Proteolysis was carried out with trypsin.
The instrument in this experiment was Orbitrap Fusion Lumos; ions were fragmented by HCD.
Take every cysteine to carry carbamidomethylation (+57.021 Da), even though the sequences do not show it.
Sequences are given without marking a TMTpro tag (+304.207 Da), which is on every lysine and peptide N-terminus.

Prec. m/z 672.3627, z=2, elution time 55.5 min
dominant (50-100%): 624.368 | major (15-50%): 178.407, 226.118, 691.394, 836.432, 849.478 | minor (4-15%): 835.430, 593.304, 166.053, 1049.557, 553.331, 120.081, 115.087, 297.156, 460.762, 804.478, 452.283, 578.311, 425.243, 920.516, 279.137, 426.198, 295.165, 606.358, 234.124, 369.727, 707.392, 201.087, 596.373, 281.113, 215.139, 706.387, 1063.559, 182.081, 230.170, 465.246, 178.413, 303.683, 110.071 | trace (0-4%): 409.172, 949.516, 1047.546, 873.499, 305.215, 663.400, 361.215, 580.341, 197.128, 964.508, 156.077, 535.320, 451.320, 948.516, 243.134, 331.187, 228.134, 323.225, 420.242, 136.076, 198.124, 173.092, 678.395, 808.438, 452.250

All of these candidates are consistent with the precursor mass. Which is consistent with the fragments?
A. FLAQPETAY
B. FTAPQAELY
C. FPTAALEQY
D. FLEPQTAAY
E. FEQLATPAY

B, FTAPQAELY.

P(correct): 0.99
Ions assigned:
120.081,Imm-F
136.076,Imm-Y
182.081,y1
295.165,y2
297.156,internal APQ
305.215,intact tag
426.198,internal PQAE
452.283,b1
535.320,b2-H2O
553.331,b2
596.373,a3
606.358,b3-H2O
624.368,b3
849.478,b5
920.516,b6
1049.557,b7